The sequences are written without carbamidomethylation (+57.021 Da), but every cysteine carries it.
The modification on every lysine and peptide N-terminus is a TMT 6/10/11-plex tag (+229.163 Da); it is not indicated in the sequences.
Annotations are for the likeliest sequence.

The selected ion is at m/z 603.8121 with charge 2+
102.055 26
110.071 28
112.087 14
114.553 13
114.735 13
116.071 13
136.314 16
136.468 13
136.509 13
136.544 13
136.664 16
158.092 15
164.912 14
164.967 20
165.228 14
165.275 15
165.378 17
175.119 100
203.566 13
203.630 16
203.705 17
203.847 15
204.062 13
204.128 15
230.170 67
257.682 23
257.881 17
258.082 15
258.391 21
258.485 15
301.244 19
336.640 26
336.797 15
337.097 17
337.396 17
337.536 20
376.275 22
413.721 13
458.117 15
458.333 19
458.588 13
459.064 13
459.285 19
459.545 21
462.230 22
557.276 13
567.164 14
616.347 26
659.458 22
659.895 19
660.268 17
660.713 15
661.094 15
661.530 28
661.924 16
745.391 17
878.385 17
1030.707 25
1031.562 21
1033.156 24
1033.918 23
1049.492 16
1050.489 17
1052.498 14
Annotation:
y1: 175.119
y4: 462.230
y8: 878.385
b4: 616.347
b5: 745.391
y1-NH3: 158.092
a1: 301.244
immonium E: 102.055
immonium R-NH3: 112.087
tag ion: 230.170
Best hit: VSAEETADR
Estimated confidence: confident, 98%
Modified residues: only the fixed ones; Calculated mass: 1205.6091 Da; Mass error: +0.5 ppm; Backbone bonds with an ion: 4 of 8; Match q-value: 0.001; From protein: E3 ubiquitin-protein ligase RNF213 (Rnf213, E9Q555); Residues: 2508-2516; Organism: Mus musculus; Precursor neutral mass: 1205.610 Da

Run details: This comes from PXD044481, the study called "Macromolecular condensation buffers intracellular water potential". organism=Mus musculus. Recorded for this sample: material: primary lung fibroblasts; tmt channels: control, hypoosmotic, hyperosmotic, low temperature, high temperature (duplicates) mixed in one run. The digestion used trypsin. Spectra from Q Exactive, fragmentation method HCD.